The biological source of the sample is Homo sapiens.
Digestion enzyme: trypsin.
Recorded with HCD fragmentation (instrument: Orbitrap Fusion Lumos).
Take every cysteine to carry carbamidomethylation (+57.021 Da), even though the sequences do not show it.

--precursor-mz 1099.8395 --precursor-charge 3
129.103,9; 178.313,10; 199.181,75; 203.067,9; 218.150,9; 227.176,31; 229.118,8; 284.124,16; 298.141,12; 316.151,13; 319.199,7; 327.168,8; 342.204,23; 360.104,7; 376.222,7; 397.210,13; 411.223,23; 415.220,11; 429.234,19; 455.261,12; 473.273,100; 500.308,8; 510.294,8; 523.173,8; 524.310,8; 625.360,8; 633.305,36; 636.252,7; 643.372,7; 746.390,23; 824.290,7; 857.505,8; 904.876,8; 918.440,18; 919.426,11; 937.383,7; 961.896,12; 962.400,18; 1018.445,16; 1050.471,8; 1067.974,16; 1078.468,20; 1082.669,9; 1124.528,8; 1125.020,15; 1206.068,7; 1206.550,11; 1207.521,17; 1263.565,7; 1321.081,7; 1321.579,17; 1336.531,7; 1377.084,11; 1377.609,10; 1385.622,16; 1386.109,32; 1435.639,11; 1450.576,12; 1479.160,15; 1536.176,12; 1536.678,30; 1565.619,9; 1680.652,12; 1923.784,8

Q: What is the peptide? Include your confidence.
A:
1. ILDSVEDN(+0.98)YIVLNKDDNEECGDICPGTAK 0.95

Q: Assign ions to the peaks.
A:
  129.103 y1-H2O
  199.181 a2
  203.067 DS internal
  218.150 y2
  227.176 b2
  229.118 LD internal
  298.141 LDS-H2O internal
  316.151 LDS internal
  319.199 y3
  327.168 PGTA internal
  342.204 b3
  360.104 EDN(+0.98) internal
  376.222 y4
  411.223 b4-H2O
  415.220 LDSV internal
  429.234 b4
  455.261 y5-H2O
  473.273 y5
  510.294 b5-H2O
  633.305 y6
  746.390 y7
  904.876 y16++
  918.440 y9
  961.896 y17++
  962.400 y17++ 13C
  1018.445 y18++
  1050.471 b9
  1067.974 y19++
  1078.468 y10
  1124.528 y20++
  1125.020 y20++ 13C
  1206.068 y21++
  1207.521 y11
  1263.565 y22++
  1321.081 y23++
  1321.579 y23++ 13C
  1377.084 y24-NH3++
  1385.622 y24++
  1450.576 y13
  1536.176 y27++
  1536.678 y27++ 13C
  1565.619 y14
  1680.652 y15

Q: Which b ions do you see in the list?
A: b2, b3, b4 and b9.